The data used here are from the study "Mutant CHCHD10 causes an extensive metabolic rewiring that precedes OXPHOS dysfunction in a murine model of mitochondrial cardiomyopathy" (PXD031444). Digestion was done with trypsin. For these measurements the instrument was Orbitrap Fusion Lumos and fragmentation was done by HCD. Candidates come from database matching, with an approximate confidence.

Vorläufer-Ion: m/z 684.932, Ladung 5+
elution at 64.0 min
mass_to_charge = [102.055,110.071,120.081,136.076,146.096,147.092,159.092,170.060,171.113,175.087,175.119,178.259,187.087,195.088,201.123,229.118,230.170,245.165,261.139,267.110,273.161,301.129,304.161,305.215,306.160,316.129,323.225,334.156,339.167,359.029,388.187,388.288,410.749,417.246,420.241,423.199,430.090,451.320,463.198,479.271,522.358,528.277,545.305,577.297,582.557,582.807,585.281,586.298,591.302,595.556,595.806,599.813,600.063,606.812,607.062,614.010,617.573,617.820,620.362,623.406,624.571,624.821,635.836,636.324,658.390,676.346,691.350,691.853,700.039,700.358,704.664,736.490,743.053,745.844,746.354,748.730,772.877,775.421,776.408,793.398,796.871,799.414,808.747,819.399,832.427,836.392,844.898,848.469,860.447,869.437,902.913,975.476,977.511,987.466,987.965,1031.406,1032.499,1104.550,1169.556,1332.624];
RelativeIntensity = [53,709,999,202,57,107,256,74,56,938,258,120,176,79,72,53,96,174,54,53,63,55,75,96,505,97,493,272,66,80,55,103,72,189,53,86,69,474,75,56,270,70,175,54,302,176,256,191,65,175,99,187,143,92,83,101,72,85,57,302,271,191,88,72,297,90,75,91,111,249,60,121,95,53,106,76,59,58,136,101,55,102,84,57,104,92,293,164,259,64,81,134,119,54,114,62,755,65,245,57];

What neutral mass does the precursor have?
3419.624 Da, calculated as (m/z − 1.00728) × 5.

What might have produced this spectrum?
- [TMTpro]-FWEVISDEHGIDPTGTYHGDSDLQLER (99%)

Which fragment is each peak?
102.055: Imm-E, 110.071: Imm-H, 120.081: Imm-F, 136.076: Imm-Y, 159.092: Imm-W, 175.119: y(1), 304.161: y(2), 305.215: cleaved tag, 417.246: y(3), 423.199: internal HGID, 528.277: y(4)-NH3, 545.305: y(4), 585.281: y(10)++, 658.390: y(5), 745.844: y(13)++, 836.392: y(15)-NH3++, 844.898: y(15)++, 848.469: b(4)-H2O, 860.447: y(7), 975.476: y(8), 987.466: y(18)++, 987.965: y(18)++ isotope, 1032.499: y(9), 1169.556: y(10), 1332.624: y(11)

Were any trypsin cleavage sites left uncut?
Zero missed sites.